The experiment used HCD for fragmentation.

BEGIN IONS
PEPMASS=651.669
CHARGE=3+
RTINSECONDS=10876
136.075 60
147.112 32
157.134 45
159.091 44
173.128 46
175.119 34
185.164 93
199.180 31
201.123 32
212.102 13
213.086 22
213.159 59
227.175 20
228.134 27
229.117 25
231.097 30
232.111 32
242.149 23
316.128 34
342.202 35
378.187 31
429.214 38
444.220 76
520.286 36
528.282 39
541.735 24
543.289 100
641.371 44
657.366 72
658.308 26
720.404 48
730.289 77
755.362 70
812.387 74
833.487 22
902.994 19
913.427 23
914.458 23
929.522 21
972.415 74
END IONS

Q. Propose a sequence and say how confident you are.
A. LVEWIIVQC[Carbamidomethyl]GPDVGRPD
Est. probability: 99%

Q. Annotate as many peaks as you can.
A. y5 = 543.289 | a2 = 185.164 | y4 = 444.220 | y8 = 812.387 | y9 = 972.415 | y7 = 755.362 | b2 = 213.159 | b5 = 641.371 | imm. W = 159.091 | b4 = 528.282 | internal EWI = 429.214 | b3 = 342.202 | internal EW = 316.128 | internal VE-CO = 201.123 | y7^2 = 378.187 | internal II-CO = 199.180 | y2 = 231.097 | internal VQ = 228.134 | y6 = 658.308 | internal VE = 229.117 | y10-H2O^2 = 541.735 | y2-H2O = 213.086 | internal II = 227.175
Probable co-eluting peptide: SC[Carbamidomethyl]RPNDVTC[Carbamidomethyl]VFDPVHTISHTVISLPTFR/5 at m/z 651.93, with y1 = 175.119 | y4 = 520.286 | y6 = 720.404 | b6 = 730.289 | y7 = 833.487